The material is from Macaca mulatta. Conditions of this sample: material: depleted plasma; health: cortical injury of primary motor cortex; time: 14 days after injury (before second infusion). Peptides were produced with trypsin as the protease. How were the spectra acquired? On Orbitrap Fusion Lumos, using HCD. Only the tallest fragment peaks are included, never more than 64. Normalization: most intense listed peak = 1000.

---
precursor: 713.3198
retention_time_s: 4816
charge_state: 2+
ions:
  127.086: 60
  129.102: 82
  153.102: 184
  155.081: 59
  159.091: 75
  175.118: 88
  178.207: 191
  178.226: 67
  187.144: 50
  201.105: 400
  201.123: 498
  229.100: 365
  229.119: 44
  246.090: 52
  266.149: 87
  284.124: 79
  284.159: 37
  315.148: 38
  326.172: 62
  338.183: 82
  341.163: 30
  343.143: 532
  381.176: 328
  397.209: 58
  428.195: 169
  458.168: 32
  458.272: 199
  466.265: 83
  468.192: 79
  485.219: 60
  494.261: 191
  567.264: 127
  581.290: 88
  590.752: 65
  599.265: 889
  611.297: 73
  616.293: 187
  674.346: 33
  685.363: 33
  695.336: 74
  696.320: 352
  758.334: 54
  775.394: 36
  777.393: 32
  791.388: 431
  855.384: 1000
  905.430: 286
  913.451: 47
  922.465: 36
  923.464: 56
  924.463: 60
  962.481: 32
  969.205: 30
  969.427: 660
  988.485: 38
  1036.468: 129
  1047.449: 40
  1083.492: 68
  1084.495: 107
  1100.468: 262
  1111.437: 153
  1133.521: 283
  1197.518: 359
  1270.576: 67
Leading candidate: DIPMNPM(+15.99)C(+57.02)IYR
Conf.: 0.99
Modifications: oxidation on M7 and carbamidomethylation on C8 | Molecular formula: C60H96N16O18S3 | Error: -0.0 ppm | Matched intensity: 66% | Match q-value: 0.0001 | Neutral mass: 1424.625 Da
Identified fragments: 855.384: y6; 599.265: y9^2; 969.427: y7; 343.143: int(PMN); 201.123: a2; 791.388: y6-CH4SO; 201.105: int(PM-CO); 229.100: int(PM); 1197.518: y9; 905.430: y7-CH4SO; 1133.521: y9-CH4SO; 1100.468: y8; 428.195: y6^2; 1036.468: y8-CH4SO; 567.264: y9-CH4SO^2; 175.118: y1; 338.183: y2; 611.297: y4; 590.752: y9-NH3^2; 326.172: b3; 485.219: y7^2; 758.334: y5; 246.090: int(MN); 229.119: b2
Likely also present: GPWC(+57.02)FTTDPSVR (2+), giving 155.081: b2; 341.163: b3; 458.272: y4; 674.346: y6; 775.394: y7; 922.465: y8